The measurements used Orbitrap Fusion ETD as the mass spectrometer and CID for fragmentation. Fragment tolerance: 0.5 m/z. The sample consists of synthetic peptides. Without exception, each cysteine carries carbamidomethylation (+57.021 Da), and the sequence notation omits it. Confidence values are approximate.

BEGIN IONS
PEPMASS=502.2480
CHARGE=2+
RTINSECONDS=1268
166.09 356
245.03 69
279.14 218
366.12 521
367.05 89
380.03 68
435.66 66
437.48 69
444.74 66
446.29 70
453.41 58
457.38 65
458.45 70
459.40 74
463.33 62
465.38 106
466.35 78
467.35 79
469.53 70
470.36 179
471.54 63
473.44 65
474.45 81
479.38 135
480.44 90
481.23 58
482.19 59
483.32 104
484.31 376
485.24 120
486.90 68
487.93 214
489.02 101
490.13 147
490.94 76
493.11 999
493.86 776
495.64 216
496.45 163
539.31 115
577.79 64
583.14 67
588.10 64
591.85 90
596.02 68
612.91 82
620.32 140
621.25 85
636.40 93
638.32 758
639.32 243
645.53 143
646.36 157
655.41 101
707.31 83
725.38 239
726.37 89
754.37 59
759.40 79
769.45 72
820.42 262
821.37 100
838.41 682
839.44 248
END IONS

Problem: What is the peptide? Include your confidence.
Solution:
#1 VSHNTVSLM[Oxidation]	99%

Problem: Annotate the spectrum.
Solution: 166.09 -> y1 | 279.14 -> y2 | 366.12 -> y3 | 367.05 -> y3 isotope | 465.38 -> y4 | 493.11 -> precursor-H2O++ | 539.31 -> b5 | 620.32 -> b6-H2O | 638.32 -> b6 | 639.32 -> b6 isotope | 707.31 -> b7-H2O | 725.38 -> b7 | 726.37 -> b7 isotope | 820.42 -> b8-H2O | 821.37 -> b8-H2O isotope | 838.41 -> b8 | 839.44 -> b8 isotope

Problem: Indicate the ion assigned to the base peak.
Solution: The signal at m/z 493.11 is annotated precursor-H2O++: the whole peptide after loss of water.